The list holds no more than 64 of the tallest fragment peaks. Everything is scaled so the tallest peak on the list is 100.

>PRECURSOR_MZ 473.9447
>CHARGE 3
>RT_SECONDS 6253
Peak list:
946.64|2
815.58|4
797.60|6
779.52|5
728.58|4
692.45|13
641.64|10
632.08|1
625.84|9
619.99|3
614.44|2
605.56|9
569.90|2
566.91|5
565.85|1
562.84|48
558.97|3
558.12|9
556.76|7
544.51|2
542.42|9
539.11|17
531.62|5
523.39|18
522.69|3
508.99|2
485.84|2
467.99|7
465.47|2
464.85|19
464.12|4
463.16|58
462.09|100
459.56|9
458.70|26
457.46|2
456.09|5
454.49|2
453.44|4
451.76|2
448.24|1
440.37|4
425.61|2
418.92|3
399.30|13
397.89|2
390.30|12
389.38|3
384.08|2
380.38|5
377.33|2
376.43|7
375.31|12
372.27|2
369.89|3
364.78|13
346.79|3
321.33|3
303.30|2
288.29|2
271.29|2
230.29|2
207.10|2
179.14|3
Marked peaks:
y2	288.29
y3	375.31
y5	605.56
y6	692.45
y6(2+)	346.79
y7	779.52
y7(2+)	390.30
b3	542.42
b4	641.64
b5	728.58
b5(2+)	364.78
b6	815.58
b7	946.64
b8(2+)	523.39
b9(2+)	566.91
b6-H2O(2+)	399.30
b7-H2O(2+)	464.85
b9-H2O(2+)	558.12
Leading candidate: [TMT6plex]-VVNVSSMVSLR - 99%
Modified residues: a TMT 6/10/11-plex tag on the N-terminus; Elemental formula: C58[13C]4H111N16[15N]O18S; Precursor mass error: +0.3 ppm; Intensity explained: 29%; Backbone bonds with an ion: 7 of 10; Protein's organism: Mus musculus; Observed mass: 1418.812 Da; Stretches of unproven order: V1-N3, L10-R11

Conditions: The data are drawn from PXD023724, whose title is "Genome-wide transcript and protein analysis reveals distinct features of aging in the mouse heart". Sampled organism(s): Mus musculus. Recorded for this sample: strain: Diversity Outbred; material: heart; mixed in run: 10 mice of ages 6, 12 and 18 months, both sexes. Protease for the digest: trypsin. Fragmentation by CID; spectra measured on Orbitrap Fusion. Expect fragment mass errors of up to 0.5 m/z.